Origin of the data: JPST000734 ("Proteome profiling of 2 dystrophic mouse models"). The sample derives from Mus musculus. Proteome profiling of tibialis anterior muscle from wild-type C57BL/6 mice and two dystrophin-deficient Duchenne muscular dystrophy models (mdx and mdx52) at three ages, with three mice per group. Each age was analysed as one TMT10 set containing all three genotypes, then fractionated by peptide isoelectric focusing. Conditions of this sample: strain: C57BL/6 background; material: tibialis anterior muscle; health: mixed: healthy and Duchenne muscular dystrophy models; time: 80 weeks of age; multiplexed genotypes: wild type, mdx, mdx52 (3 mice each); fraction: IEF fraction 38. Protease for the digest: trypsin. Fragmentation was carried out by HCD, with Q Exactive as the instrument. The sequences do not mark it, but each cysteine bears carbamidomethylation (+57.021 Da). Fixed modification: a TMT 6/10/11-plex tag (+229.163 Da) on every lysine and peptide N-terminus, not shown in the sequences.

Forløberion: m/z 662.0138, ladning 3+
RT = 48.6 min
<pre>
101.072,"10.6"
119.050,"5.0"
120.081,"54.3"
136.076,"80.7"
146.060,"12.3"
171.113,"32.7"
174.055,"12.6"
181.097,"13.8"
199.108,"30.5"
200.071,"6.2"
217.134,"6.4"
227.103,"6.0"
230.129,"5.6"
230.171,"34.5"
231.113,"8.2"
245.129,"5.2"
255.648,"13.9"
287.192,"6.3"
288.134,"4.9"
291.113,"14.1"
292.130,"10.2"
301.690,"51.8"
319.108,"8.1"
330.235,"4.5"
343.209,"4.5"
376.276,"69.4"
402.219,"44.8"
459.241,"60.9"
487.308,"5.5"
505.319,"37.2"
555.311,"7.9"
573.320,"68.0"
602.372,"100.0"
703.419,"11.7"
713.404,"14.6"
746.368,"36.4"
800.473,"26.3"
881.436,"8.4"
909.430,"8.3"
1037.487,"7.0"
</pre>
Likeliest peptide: GDGPW[+3.9949]YQFPTPEK, good
Modified residues: oxidation to kynurenine on W5
Monoisotopic mass: 1983.0144 Da
Matched intensity: 81%
Protein's organism: Mus musculus
Residues whose order the peaks leave open: P4-W5
Identified fragments: 602.372: y3, 136.076: imm Y, 376.276: y1, 459.241: b3, 120.081: imm F, 301.690: y3(2+), 402.219: b2, 505.319: y2, 746.368: b5, 230.171: intact tag, 171.113: int. PT-CO, 199.108: int. PT, 800.473: y5, 181.097: int. PT-H2O, 703.419: y4, 101.072: imm Q, 292.130: int. YQ, 881.436: a6, 909.430: b6, 1037.487: b7, 217.134: int. FP-CO, 287.192: b1, 227.103: int. PE, 487.308: y2-H2O, 245.129: int. FP, 288.134: int. PW[+3.9949], 343.209: y4-H2O(2+)